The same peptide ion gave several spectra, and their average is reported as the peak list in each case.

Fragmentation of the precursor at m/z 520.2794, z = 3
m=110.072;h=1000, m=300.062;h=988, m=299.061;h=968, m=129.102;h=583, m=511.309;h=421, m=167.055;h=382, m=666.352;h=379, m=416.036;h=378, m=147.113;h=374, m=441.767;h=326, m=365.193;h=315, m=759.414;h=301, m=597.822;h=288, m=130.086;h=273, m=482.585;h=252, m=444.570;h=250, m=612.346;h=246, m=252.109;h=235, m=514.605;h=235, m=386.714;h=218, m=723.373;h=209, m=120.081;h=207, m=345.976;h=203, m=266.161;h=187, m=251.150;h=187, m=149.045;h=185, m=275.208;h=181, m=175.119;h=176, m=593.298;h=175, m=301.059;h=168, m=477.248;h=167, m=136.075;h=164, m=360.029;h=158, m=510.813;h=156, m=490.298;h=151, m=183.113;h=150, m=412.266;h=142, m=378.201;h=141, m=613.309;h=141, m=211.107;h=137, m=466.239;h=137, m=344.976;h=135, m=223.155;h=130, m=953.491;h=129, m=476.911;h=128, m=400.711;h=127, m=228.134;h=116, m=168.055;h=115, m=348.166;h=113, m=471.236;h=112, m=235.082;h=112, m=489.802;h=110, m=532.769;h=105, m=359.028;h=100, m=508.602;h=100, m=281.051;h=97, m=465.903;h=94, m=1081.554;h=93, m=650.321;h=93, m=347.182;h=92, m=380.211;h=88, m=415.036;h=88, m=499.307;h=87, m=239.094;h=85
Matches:
* INHLQGHFAEHKK (prob. 99%)
Theoretical neutral mass: 1557.8164 Da; Share of listed intensity explained: 45%; Bond coverage: 10 of 12; Taxon: Escherichia coli
Assignments: 147.113 is y1 | 275.208 is y2 | 412.266 is y3 | 612.346 is y5 | 759.414 is y6 | 380.211 is y6++ | 953.491 is y8 | 477.248 is y8++ | 1081.554 is y9 | 597.822 is y10++ | 666.352 is y11++ | 444.570 is y11+++ | 723.373 is y12++ | 482.585 is y12+++ | 228.134 is b2 | 365.193 is b3 | 400.711 is b7++ | 129.102 is y1-H2O | 130.086 is y1-NH3 | 532.769 is y9-NH3++ | 211.107 is b2-NH3 | 347.182 is b3-H2O | 348.166 is b3-NH3 | 514.605 is prec-NH3+++ | 466.239 is internal AEHK | 110.072 is H immonium | 120.081 is F immonium

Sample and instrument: Taxon: Escherichia coli. Peptides were fragmented with HCD.